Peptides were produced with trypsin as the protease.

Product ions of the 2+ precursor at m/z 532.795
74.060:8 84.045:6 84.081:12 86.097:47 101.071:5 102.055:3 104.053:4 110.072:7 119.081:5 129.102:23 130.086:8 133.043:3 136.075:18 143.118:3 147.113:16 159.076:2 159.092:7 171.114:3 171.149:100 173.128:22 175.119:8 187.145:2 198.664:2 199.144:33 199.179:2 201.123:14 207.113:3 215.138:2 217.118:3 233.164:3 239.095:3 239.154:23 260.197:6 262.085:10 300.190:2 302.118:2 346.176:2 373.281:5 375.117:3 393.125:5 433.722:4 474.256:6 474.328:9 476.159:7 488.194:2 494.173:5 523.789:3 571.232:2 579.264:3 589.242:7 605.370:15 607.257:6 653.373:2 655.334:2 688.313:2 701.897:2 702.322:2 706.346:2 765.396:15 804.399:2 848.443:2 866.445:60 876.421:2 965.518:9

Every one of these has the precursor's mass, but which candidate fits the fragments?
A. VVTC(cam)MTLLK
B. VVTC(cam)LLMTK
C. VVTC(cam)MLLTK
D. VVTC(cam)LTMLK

Final answer: A, VVTC(cam)MTLLK. b and y ion matches: 11 for A, 8 for B, 9 for C and 9 for D.

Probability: 99%
Matched peaks: 74.060 imm. T, 84.081 imm. K-NH3, 86.097 imm. L/I, 104.053 imm. M, 129.102 y(1)-H2O, 130.086 y(1)-NH3, 133.043 imm. C(cam), 147.113 y(1), 171.149 a(2), 173.128 internal VT-CO, 187.145 internal TL-CO, 199.144 b(2), 201.123 internal VT, 215.138 internal TL, 260.197 y(2), 262.085 internal TC(cam), 300.190 b(3), 346.176 internal MTL, 373.281 y(3), 375.117 internal TC(cam)M-H2O, 393.125 internal TC(cam)M, 433.722 y(7)++, 474.256 y(8)-H2O++, 474.328 y(4), 494.173 internal TC(cam)MT, 523.789 p-H2O++, 605.370 y(5), 765.396 y(6), 848.443 y(7)-H2O, 866.445 y(7), 965.518 y(8)